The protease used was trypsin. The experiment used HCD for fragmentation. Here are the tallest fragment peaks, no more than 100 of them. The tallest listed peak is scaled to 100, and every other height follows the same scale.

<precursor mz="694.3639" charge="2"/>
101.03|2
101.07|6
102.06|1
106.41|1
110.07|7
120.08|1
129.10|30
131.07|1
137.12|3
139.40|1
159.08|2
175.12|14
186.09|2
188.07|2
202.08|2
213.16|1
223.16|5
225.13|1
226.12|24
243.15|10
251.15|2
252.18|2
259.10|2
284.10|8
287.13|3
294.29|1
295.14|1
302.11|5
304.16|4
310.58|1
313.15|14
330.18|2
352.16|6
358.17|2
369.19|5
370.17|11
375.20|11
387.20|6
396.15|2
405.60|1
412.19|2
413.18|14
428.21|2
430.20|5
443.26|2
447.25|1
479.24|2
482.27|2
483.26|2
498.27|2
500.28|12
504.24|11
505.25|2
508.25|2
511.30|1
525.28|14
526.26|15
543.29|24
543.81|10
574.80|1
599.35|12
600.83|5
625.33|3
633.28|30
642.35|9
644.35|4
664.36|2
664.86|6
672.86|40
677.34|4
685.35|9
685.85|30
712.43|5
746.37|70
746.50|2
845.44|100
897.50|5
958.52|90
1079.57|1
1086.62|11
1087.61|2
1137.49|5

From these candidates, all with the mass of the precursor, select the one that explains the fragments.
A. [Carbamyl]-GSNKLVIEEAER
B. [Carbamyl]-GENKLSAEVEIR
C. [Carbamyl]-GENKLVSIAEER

(A)

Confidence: high
Explained peaks:
m/z 101.03: b1
m/z 102.06: imm E
m/z 175.12: y1
m/z 188.07: b2
m/z 202.08: int(SN)
m/z 213.16: int(LV)
m/z 243.15: int(NK)
m/z 284.10: b3-H2O
m/z 287.13: y2-NH3
m/z 302.11: b3
m/z 304.16: y2
m/z 330.18: int(SNK)
m/z 358.17: y3-NH3
m/z 375.20: y3
m/z 412.19: b4-H2O
m/z 413.18: b4-NH3
m/z 430.20: b4
m/z 443.26: int(SNKL)
m/z 504.24: y4
m/z 525.28: b5-H2O
m/z 526.26: b5-NH3
m/z 543.29: b5
m/z 543.81: y9 2+
m/z 600.83: y10 2+
m/z 625.33: b6-NH3
m/z 633.28: y5
m/z 642.35: b6
m/z 644.35: y11 2+
m/z 685.35: prec-H2O 2+
m/z 685.85: prec-NH3 2+
m/z 746.37: y6
m/z 845.44: y7
m/z 958.52: y8
m/z 1086.62: y9